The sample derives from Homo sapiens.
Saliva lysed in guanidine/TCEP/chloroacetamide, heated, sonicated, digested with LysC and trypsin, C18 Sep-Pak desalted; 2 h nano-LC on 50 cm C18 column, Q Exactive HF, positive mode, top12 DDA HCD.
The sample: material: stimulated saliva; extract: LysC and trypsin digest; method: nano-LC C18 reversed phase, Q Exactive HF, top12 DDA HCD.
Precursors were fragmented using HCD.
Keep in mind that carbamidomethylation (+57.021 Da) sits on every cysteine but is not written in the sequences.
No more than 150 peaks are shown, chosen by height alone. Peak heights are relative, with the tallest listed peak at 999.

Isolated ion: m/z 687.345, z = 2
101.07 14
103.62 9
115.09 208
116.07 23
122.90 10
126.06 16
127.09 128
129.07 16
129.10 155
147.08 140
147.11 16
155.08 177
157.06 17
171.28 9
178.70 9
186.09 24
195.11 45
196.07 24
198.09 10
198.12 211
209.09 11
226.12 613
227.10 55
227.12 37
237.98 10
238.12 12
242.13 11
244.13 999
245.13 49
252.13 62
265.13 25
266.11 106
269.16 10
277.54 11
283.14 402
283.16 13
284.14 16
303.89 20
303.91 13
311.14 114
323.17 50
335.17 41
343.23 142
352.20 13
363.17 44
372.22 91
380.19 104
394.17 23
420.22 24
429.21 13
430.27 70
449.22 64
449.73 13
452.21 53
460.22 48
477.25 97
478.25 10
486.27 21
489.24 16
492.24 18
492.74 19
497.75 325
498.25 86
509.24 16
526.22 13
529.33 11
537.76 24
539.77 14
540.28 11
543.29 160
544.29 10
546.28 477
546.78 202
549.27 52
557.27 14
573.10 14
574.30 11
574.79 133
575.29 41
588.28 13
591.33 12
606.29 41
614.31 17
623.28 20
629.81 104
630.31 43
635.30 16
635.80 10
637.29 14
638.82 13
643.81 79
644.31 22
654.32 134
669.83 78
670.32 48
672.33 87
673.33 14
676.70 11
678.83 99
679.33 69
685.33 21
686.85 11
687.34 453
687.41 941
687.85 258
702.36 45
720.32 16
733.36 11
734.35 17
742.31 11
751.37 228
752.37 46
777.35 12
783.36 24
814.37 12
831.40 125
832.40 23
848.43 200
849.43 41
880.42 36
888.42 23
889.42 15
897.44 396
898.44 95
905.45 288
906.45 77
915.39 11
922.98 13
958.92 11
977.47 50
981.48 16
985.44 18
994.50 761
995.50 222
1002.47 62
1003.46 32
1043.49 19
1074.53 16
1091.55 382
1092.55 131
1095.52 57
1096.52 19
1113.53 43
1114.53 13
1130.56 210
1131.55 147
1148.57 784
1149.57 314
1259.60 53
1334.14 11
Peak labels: immonium Q 101.07, internal-GP-CO 127.09, y1-H2O 129.07, y1 147.08, internal-GP 155.08, internal-QG 186.09, internal-PP 195.11, a2 198.12, b2-NH3 209.09, b2 226.12, y2-NH3 227.10, b2 isotope 227.12, y2 244.13, y2 isotope 245.13, internal-GPP 252.13, b3-H2O 265.13, b3-NH3 266.11, b3 283.14, b3 isotope 284.14, internal-PPQ 323.17, a4 352.20, b4-NH3 363.17, y3 372.22, b4 380.19, internal-PPPQ 420.22, internal-EGNK 429.21, y8 2+ 449.22, y8 2+ isotope 449.73, internal-PPQE 452.21, b5-NH3 460.22, b5 477.25, b5 isotope 478.25, y4 486.27, y9-NH3 2+ 489.24, y9 2+ 497.75, y9 2+ isotope 498.25, internal-PPQEG 509.24, internal-PQEGN 526.22, y10-NH3 2+ 537.76, y5 543.29, y5 isotope 544.29, y10 2+ 546.28, y10 2+ isotope 546.78, internal-PPPQE 549.27, b6-NH3 557.27, b6 574.30, y11 2+ 574.79, y11 2+ isotope 575.29, internal-PPPQEG 606.29, b12 2+ 614.31, internal-PPQEGN 623.28, y12-H2O 2+ 629.81, y12-H2O 2+ isotope 630.31, y12 2+ 638.82, y6-H2O 654.32, y6 672.33, y6 isotope 673.33, precursor-NH3 2+ 678.83, precursor-NH3 2+ isotope 679.33, b7-NH3 685.33, precursor 2+ 687.34, precursor 2+ isotope 687.85, b7 702.36, y7-NH3 783.36, b8-NH3 814.37, b8 831.40, b8 isotope 832.40, y8-NH3 880.42, b9 888.42, b9 isotope 889.42, y8 897.44, y8 isotope 898.44, y9-NH3 977.47, b10-NH3 985.44, y9 994.50, y9 isotope 995.50, b10 1002.47, y10-NH3 1074.53, y10 1091.55, y10 isotope 1092.55, b11-NH3 1113.53, b11-NH3 isotope 1114.53, b11 1130.56, y11 1148.57, y11 isotope 1149.57, y12-NH3 1259.60
Likeliest peptide: PQGPPPQEGNKPQ (confidence 99%)
Theoretical neutral mass: 1372.6735 Da
Intensity explained: 74%
Bond coverage: 12 of 12
Source protein: Basic salivary proline-rich protein 3 (PRB3, Q04118)
Taxon: Homo sapiens
Precursor neutral mass: 1372.675 Da
Stretches of unproven order: none